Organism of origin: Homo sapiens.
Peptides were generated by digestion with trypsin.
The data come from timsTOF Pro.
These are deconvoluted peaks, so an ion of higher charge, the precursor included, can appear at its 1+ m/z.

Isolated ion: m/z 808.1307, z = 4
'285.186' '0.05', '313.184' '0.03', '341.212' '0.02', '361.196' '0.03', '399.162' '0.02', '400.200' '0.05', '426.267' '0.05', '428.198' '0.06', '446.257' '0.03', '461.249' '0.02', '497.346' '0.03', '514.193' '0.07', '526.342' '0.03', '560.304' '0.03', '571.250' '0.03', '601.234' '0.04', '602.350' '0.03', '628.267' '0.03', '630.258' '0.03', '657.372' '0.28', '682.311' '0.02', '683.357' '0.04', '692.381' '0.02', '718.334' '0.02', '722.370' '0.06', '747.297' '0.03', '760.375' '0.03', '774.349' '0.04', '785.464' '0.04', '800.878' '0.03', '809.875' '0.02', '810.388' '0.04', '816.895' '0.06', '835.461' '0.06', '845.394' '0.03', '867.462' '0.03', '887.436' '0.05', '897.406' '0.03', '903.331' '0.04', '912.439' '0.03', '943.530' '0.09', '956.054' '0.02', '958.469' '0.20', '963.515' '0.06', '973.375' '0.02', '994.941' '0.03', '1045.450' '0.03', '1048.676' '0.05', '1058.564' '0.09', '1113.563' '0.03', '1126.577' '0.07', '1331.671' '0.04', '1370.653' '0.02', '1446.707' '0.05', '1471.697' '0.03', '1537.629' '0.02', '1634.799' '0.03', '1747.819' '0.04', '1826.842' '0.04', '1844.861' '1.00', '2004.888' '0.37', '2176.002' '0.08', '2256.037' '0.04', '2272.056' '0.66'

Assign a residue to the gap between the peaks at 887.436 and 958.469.
Difference 71.033, in line with alanine (A) (residue mass 71.037).

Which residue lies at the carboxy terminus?
Arginine (R)

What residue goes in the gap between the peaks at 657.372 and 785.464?
That is a gap of 128.092, so it matches lysine (K) (residue mass 128.095).

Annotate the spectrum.
y4+ at 461.249; y6+ at 657.372; y7+ at 785.464; y9+ at 943.530; y10+ at 1058.564; y12+ at 1331.671; y13+ at 1446.707; y14++ at 816.895; y15+ at 1747.819; y16+ at 1844.861; y17+ at 2004.888; y20+ at 2272.056; b4+ at 313.184; b5+ at 426.267; b9+ at 887.436; b10+ at 958.469; y16-H2O+ at 1826.842; internal PGLC[+57.0215] at 428.198; internal PDWD at 514.193

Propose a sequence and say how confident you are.
ALGALVDSC[+57.0215]APGLC[+57.0215]PDWDSWDASKPVTNAR, probability 0.99

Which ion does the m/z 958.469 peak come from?
At m/z 958.469 the ion is b10+, which denotes the first 10 residues (ALGALVDSCA), charge 1+.

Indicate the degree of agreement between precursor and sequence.
The deviation from the calculated m/z of 808.1315 is -1.0 ppm.

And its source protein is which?
Filamin-A (FLNA, P21333), residues 197 to 226.